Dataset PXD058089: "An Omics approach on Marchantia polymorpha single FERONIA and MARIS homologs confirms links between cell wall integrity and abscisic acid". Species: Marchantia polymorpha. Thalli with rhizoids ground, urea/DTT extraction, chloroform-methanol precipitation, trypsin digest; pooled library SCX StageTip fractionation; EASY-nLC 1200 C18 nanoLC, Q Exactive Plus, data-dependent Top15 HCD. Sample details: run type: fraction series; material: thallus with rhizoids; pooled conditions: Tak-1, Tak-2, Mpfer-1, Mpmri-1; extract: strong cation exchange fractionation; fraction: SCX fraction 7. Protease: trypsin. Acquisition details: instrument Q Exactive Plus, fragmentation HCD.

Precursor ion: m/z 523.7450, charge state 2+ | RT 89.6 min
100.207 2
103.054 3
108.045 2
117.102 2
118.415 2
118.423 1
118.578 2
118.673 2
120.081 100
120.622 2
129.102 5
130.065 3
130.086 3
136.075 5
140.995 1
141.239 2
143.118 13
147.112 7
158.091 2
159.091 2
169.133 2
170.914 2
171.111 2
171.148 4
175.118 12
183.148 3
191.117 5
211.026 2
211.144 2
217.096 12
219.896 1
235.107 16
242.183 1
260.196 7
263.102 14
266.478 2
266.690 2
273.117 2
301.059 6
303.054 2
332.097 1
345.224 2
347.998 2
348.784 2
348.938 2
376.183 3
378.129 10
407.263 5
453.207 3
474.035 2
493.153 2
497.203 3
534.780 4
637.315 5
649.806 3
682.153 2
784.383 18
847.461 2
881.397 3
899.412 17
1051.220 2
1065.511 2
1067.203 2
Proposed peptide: FDFN(deam)DFLK 95%
PTMs: deamidation on N4; Chemical formula: C51H67N9O15; Monoisotopic mass: 1045.4757 Da; Bonds covered: 6 of 7; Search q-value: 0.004; Precursor neutral mass: 1045.475 Da; Order not fixed by the main ion series: N4-D5
Peaks accounted for: 120.08 = immonium F | 784.38 = y6 | 899.41 = y7 | 235.11 = a2 | 263.10 = b2 | 378.13 = DFN(deam) internal | 147.11 = y1 | 260.20 = y2 | 637.32 = y5 | 129.10 = y1-18 | 407.26 = y3 | 130.09 = y1-17 | 376.18 = DFL internal | 881.40 = y7-18 | 493.15 = DFN(deam)D internal | 242.18 = y2-18